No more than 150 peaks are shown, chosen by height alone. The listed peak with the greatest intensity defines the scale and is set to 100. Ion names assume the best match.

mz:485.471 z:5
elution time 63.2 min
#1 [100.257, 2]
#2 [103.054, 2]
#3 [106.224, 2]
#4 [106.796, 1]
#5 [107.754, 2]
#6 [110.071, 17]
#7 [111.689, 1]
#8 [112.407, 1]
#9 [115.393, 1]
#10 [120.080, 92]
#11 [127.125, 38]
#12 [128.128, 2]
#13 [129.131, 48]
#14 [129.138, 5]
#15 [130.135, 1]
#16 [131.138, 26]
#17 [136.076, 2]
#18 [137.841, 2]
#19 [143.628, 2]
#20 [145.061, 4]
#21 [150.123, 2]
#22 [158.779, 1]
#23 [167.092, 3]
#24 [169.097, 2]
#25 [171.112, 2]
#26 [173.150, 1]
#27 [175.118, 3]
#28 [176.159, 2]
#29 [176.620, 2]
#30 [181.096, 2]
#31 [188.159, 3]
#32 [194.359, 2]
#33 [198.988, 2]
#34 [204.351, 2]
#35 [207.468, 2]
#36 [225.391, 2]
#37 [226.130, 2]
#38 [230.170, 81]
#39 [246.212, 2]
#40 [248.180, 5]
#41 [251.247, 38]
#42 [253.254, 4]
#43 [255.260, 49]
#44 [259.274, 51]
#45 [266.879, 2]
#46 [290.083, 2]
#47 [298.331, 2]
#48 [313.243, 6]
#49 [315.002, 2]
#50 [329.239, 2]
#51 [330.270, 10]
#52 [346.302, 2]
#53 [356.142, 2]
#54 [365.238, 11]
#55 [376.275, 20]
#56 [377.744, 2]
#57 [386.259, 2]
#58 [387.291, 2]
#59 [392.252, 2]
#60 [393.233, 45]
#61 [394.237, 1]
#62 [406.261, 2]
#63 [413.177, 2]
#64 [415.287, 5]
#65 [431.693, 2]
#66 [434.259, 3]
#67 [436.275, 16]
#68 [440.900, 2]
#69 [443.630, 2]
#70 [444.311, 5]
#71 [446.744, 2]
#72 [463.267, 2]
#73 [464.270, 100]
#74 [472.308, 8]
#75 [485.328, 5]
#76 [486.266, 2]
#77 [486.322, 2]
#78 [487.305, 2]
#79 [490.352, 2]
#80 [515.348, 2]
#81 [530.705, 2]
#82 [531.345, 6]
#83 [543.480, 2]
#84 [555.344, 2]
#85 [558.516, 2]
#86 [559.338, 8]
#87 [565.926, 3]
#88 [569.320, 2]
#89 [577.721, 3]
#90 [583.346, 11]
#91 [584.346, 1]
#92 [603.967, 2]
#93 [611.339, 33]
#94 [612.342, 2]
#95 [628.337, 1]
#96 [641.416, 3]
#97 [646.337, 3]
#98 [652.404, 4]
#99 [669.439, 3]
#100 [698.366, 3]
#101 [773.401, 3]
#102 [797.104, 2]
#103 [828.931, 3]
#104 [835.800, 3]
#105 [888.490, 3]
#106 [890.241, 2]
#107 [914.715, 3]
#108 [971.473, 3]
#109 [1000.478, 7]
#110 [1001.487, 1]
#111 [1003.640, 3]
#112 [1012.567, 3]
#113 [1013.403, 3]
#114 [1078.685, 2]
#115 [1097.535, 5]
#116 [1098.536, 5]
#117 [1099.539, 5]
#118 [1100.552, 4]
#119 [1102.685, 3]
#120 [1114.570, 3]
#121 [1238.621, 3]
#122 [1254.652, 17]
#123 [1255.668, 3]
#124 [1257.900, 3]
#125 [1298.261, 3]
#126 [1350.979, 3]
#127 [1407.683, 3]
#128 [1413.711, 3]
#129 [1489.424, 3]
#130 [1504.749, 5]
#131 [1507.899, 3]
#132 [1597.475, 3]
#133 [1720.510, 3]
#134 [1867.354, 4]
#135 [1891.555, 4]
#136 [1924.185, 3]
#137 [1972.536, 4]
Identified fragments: 464.270 b2 | 120.080 imm. F | 230.170 cleaved tag | 129.131 reporter ion | 393.233 b1 | 127.125 reporter ion | 611.339 b3 | 131.138 reporter ion | 376.275 y1 | 1254.652 y8 | 110.071 imm. H | 436.275 a2 | 365.238 a1 | 583.346 a3 | 559.338 internal SGGK(+229.16) | 472.308 internal GGK(+229.16) | 415.287 internal GK(+229.16) | 129.138 reporter ion | 652.404 y3-NH3 | 145.061 internal SG | 669.439 y3 | 698.366 b4 | 136.076 imm. Y | 612.342 b3 isotope | 515.348 y2-NH3 | 128.128 reporter ion | 387.291 internal GK(+229.16)-CO | 130.135 reporter ion | 584.346 a3 isotope | 394.237 b1 isotope
Candidate: (+229.16)-YAFSGGK(+229.16)PTEEEHRK(+229.16) [0.99]
PTMs: a TMT 6/10/11-plex tag on the N-terminus, a TMT 6/10/11-plex tag on K7 and a TMT 6/10/11-plex tag on K15
Molecular formula: C100[13C]12H174N25[15N]3O31
Precursor neutral mass: 2422.319 Da
Residues whose order the peaks leave open: G5-K7, P8-E12, H13-R14

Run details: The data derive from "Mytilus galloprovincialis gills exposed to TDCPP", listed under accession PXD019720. Derived from Mytilus galloprovincialis. Sample details: run type: fraction series; material: gills; mixed conditions: control, solvent control (acetone) and TDCPP 10 µg/L at 7 and 28 days; extract: high pH reversed-phase peptide fraction; fraction: fraction 5. The proteins were cleaved with trypsin. Mass spectrometer: LTQ Orbitrap Elite.